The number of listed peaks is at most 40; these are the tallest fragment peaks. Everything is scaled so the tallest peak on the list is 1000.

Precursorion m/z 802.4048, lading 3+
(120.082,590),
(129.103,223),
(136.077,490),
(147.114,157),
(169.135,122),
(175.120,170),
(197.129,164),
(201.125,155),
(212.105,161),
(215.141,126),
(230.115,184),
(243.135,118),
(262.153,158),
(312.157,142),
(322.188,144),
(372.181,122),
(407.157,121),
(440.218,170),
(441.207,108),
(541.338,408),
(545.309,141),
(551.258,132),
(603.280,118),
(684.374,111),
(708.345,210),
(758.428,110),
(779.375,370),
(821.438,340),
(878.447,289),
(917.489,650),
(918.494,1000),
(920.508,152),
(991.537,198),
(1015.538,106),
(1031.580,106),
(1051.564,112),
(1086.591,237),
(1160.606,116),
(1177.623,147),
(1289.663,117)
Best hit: (pyro)-QVTQYISDEPWGWYKPPSKL
Estimated confidence: tentative, 60%
Other candidates: n/a
Fragment matches: 136.08 (immonium Y) | 312.16 (b3) | 440.22 (b4) | 541.34 (y5) | 603.28 (b5)

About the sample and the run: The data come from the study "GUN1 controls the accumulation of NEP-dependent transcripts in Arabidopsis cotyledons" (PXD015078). This one is from Arabidopsis thaliana. Conditions of this sample: strain: Col-0; genotype: wild type; material: seedlings (cotyledons); treatment: lincomycin; time: 6 days after sowing; extract: soluble protein fraction. The proteins underwent trypsin digestion. The spectra were recorded on Q Exactive.